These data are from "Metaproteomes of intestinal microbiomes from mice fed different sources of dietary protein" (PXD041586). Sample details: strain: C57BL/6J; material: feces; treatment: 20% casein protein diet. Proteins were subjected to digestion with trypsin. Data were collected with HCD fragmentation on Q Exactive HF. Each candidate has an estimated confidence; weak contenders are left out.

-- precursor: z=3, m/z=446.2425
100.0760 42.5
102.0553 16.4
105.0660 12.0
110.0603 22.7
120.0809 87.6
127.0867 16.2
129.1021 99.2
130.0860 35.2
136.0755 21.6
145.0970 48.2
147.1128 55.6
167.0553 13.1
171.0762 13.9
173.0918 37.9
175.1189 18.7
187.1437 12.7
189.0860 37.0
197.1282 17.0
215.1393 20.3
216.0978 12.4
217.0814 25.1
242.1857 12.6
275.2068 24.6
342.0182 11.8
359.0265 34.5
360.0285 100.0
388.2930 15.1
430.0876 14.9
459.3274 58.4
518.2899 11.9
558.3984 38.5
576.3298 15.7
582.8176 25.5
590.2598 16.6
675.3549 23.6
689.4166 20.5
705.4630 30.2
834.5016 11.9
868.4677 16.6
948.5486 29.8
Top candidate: ATSENEFVALKK [99%]
Modifications: none
Molecular formula: C59H97N15O20
Mass error: +1.7 ppm
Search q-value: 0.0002
Observed mass: 1335.706 Da
Residues the ladder does not order: A1-T2, S3-E4
What each peak is:
| m/z | ion |
|---|---|
| 129.1021 | y1-H2O |
| 120.0809 | imm. F |
| 459.3274 | y4 |
| 147.1128 | y1 |
| 145.0970 | a2 |
| 558.3984 | y5 |
| 173.0918 | b2 |
| 189.0860 | internal-TS |
| 130.0860 | y1-NH3 |
| 705.4630 | y6 |
| 948.5486 | y8 |
| 582.8176 | y10²⁺ |
| 217.0814 | internal-SE |
| 275.2068 | y2 |
| 102.0553 | imm. E |
| 388.2930 | y3 |
| 171.0762 | internal-TS-H2O |
| 242.1857 | internal-LK |
| 834.5016 | y7 |